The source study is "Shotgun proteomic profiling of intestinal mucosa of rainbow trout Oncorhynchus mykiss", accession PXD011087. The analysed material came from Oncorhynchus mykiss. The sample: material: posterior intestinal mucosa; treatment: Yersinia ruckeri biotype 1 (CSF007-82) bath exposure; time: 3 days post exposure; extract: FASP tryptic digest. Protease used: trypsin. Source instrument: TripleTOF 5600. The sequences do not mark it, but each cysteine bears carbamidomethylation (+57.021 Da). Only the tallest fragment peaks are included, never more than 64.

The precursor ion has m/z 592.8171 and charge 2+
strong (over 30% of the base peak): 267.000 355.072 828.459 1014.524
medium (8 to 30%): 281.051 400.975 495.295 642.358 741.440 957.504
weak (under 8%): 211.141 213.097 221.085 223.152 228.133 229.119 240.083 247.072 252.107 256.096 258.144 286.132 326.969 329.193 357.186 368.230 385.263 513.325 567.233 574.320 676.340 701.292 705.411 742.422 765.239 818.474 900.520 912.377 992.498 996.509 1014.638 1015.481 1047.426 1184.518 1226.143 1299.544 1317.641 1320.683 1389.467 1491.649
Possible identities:
1. AVGESVEQPLR	0.99
Matched intensity: 33% | Cleavages seen: 4 of 10 | Precursor neutral mass: 1183.620 Da
Peak labels: 1014.524 (y9), 828.459 (y7), 642.358 (y5), 957.504 (y8), 368.230 (y3-NH3), 228.133 (b3), 996.509 (y9-H2O), 992.498 (b10-H2O)